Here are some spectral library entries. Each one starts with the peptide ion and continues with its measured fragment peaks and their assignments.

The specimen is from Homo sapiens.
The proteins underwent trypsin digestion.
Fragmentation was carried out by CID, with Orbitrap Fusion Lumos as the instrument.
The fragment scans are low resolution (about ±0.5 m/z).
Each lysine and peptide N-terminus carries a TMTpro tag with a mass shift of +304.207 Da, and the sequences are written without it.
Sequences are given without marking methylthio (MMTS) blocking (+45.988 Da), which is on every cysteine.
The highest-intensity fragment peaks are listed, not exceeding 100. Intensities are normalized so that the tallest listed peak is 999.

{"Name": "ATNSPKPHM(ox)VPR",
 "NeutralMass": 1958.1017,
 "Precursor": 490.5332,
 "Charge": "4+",
 "mz_array": [333.07, 339.92, 344.82, 376.75, 388.26, 395.87, 397.25, 403.27, 404.28, 406.61, 414.23, 419.25, 428.07, 446.34, 451.42, 457.07, 461.42, 462.35, 465.89, 467.96, 468.94, 469.56, 470.31, 472.05, 472.98, 474.66, 475.83, 477.04, 478.38, 479.24, 480.03, 481.63, 483.11, 484.51, 485.91, 508.87, 518.28, 524.17, 525.43, 529.39, 530.29, 572.85, 573.99, 579.32, 580.39, 581.13, 591.27, 594.34, 596.05, 600.52, 601.44, 602.29, 604.49, 641.25, 641.98, 655.66, 657.64, 664.33, 678.36, 752.38, 753.29],
 "intensity_array": [10, 10, 26, 77, 22, 10, 10, 15, 11, 10, 17, 57, 16, 13, 13, 10, 12, 83, 12, 26, 10, 60, 100, 26, 29, 999, 28, 12, 15, 28, 12, 135, 20, 64, 83, 14, 16, 14, 11, 18, 22, 17, 14, 19, 23, 16, 25, 12, 18, 77, 54, 100, 108, 15, 13, 22, 20, 12, 19, 27, 11],
 "annotation": ["", "", "", "y6++", "", "", "", "", "", "", "", "", "", "", "", "", "", "", "", "", "", "", "", "", "", "", "", "", "", "", "", "b8+++", "", "", "", "", "", "", "", "", "", "", "", "", "", "", "", "", "", "", "", "", "b6++", "", "", "y5", "", "", "", "y6", "y6 M+1"]}
Est. probability: 0.99